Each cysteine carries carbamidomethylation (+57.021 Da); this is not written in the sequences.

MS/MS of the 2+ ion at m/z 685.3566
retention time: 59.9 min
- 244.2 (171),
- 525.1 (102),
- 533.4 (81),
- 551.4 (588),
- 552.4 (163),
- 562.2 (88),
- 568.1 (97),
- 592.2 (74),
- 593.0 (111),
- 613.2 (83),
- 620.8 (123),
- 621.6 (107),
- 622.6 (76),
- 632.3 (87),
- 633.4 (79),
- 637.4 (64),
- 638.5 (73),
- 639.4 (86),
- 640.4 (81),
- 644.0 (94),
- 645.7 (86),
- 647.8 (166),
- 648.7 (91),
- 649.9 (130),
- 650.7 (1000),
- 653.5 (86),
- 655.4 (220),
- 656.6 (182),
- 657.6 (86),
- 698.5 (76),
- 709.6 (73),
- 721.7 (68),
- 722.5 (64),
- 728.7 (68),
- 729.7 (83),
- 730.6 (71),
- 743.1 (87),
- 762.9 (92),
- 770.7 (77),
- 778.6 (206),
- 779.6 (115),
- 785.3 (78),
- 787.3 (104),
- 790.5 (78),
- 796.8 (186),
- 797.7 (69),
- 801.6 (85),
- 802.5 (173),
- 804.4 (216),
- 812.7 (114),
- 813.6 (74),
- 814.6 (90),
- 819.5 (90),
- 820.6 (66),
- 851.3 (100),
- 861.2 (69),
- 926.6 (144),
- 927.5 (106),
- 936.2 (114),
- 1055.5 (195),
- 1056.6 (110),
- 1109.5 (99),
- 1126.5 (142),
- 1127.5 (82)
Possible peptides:
- [Acetyl]-SGKENNFPPLPK: 99%
PTMs: acetylation on the N-terminus; Formula: C62H96N16O19; Monoisotopic mass: 1368.7038 Da; Precursor error: -3.7 ppm; Matched intensity: 32%; From protein: Secretory carrier-associated membrane protein 4 (SCAMP4, Q58DF6); Precursor neutral mass: 1368.699 Da
Annotation: 244.2 y2, 551.4 y5, 698.5 y6, 812.7 y7, 926.6 y8, 1055.5 y9, 819.5 b7, 1126.5 b10, 533.4 y5-H2O, 655.4 b6-NH3, 802.5 b7-NH3, 1109.5 b10-NH3, 552.4 y5 M+1, 813.6 y7 M+1, 927.5 y8 M+1, 1056.6 y9 M+1, 1127.5 b10 M+1

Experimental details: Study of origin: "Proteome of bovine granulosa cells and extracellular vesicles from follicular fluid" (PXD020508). The origin of the sample is Bos taurus. The proteins had been digested by trypsin. Measured on LTQ Orbitrap Velos. Fragment masses are of low resolution, good to about 0.5 m/z.